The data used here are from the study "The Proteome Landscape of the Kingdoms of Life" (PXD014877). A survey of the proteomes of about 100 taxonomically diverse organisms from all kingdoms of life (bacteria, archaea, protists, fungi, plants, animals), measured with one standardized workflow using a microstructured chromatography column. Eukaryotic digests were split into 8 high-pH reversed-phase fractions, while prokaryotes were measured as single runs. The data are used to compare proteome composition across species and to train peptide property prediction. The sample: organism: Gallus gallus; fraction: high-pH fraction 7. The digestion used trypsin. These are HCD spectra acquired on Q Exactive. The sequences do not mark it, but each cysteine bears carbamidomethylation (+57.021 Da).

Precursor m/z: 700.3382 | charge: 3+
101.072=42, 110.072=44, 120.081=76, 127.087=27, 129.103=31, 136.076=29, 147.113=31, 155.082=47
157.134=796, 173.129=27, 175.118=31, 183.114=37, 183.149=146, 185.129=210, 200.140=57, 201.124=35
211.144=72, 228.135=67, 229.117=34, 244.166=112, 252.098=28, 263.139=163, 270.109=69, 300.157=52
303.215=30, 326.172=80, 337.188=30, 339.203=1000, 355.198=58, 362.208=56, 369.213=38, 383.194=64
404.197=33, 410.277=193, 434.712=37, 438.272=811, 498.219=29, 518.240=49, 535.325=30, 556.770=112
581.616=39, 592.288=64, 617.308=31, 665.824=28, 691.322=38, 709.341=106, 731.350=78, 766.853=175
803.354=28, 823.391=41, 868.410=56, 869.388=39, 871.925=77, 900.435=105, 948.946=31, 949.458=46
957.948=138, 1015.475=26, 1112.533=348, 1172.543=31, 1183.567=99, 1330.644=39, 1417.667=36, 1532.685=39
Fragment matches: y1 (147.113), y2 (244.166), y3 (404.197), y4 (518.240), y5 (617.308), y6 (731.350), y7 (868.410), y7^2+ (434.712), y8 (1015.475), y9 (1112.533), y9^2+ (556.770), y10 (1183.567), y10^2+ (592.288), y11 (1330.644), y11^2+ (665.824), y12 (1417.667), y12^2+ (709.341), y13 (1532.685), y13^2+ (766.853), y14^2+ (823.391), y15^2+ (871.925), y16^2+ (900.435), y17^2+ (957.948), b2 (185.129), b3 (300.157), y1-H2O (129.103), y17-H2O^2+ (948.946), a2 (157.134), int(GP-CO) (127.087), int(GP) (155.082), int(PI-CO) (183.149), int(ID-CO) (201.124), int(PI) (211.144), int(ID) (229.117), int(DGP) (270.109), int(PID) (326.172), int(IDGP) (383.194), immonium H (110.072), immonium F (120.081)
Call: AIDGPIDSFAPFHNVNCPK [confident, 99%]
Modifications: only the fixed ones
Formula: C94H139N25O28S
Mass error: -0.7 ppm
Explained intensity: 55%
Bonds covered: 17 of 18
Observed mass: 2097.993 Da
Residues the ladder does not order: A1-I2